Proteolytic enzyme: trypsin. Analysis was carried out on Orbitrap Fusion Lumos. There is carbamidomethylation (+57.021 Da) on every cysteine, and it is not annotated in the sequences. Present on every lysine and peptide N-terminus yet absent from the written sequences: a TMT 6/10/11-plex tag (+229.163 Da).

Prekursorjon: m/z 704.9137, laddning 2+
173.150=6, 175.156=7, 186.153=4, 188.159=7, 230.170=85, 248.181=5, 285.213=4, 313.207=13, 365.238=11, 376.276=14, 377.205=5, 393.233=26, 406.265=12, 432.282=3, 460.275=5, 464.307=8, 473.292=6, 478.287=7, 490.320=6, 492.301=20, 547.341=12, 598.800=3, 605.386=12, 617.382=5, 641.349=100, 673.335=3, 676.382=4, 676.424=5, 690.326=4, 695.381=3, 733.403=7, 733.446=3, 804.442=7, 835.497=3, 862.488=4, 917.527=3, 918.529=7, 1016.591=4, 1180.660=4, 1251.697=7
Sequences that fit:
#1 YVLAGEGNK | 0.99
Mods: only the fixed ones | Molecular formula: C58[13C]8H107N13[15N]2O18 | Calculated mass: 1407.8128 Da | Bond coverage: 8 of 8 | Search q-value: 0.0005 | Residues whose order the peaks leave open: none
Ions assigned:
230.17 cleaved tag
365.24 a1+
376.28 y1+
393.23 b1+
464.31 a2+
473.29 y2-NH3+
490.32 y2+
492.30 b2+
547.34 y3+
605.39 b3+
676.38 y4+
676.42 b4+
733.40 y5+
733.45 b5+
804.44 y6+
862.49 b6+
917.53 y7+
1016.59 y8+